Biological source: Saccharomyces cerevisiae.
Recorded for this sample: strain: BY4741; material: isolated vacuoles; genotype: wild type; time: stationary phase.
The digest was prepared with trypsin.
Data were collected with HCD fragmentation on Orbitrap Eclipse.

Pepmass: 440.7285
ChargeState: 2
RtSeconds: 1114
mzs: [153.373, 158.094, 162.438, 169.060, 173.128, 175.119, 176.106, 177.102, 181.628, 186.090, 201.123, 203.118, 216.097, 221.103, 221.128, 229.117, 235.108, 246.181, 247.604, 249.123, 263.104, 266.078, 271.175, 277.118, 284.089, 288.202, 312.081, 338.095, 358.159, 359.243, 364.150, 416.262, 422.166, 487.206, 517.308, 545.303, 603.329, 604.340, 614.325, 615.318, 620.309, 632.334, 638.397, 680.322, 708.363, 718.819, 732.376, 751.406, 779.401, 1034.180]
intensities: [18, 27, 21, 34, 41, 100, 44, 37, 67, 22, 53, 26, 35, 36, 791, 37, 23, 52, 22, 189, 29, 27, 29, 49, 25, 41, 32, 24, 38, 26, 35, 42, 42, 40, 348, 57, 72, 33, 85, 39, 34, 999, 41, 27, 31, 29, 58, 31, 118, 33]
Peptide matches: {"TFDTQIR": 0.99}
Modified residues: none
Molecular formula: C38H61N11O13
Precursor mass error: -2.9 ppm
Share of listed intensity explained: 68%
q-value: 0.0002
Protein's organism: Saccharomyces cerevisiae
Neutral mass: 879.442 Da
Order not fixed by the main ion series: none
Matched peaks: y1-NH3 at 158.09; y1 at 175.12; a2 at 221.13; FD-CO internal at 235.11; b2 at 249.12; FD internal at 263.10; y2-NH3 at 271.18; y2 at 288.20; b3 at 364.15; y3 at 416.26; y4 at 517.31; y5-H2O at 614.33; y5 at 632.33; y6 at 779.40